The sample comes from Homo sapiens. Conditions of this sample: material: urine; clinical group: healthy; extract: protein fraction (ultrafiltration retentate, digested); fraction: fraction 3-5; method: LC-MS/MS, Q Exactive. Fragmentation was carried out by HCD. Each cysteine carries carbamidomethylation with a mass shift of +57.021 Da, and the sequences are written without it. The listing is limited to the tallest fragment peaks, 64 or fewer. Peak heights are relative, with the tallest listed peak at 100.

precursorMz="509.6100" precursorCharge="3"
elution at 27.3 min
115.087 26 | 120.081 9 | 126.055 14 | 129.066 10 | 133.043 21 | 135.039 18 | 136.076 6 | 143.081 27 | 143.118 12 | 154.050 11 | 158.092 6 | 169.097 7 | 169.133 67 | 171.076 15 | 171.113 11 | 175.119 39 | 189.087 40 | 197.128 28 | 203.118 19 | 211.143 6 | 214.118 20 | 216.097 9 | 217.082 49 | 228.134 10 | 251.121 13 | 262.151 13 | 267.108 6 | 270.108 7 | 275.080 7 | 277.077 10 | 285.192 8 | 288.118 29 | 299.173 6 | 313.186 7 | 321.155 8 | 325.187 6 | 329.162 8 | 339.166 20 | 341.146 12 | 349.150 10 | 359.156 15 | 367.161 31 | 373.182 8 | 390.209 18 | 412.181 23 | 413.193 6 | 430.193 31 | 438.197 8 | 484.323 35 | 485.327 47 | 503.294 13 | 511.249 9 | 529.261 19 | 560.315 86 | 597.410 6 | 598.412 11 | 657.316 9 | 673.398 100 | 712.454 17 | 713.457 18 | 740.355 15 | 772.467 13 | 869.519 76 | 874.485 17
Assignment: SEAAAVQ[Deamidated]PVIGISQR
Confidence in the match: moderate
Alternative assignments: SEAAAVQPVIGISQR via the M+1 peak, very low
A deamidated peptide is hard to tell from a heavier isotope of the unmodified one.
Source protein: Phosphoinositide-3-kinase-interacting protein 1 (PIK3IP1, Q96FE7) | Protein positions: 141-155 | Precursor neutral mass: 1525.808 Da
Matched peaks, taking the likeliest candidate:
  115.087 int. AA-CO
  143.081 int. AA
  143.118 int. AV-CO
  158.092 y1-NH3
  169.133 int. PV-CO
  171.113 int. AV
  175.119 y1
  189.087 a2
  197.128 int. PV
  214.118 int. AAA
  216.097 int. SQ
  217.082 b2
  270.108 b3-H2O
  288.118 b3
  313.186 int. AAAV
  341.146 b4-H2O
  359.156 b4
  373.182 y3-NH3
  390.209 y3
  412.181 b5-H2O
  430.193 b5
  503.294 y4
  511.249 b6-H2O
  529.261 b6
  560.315 y5
  673.398 y6
  772.467 y7
  869.519 y8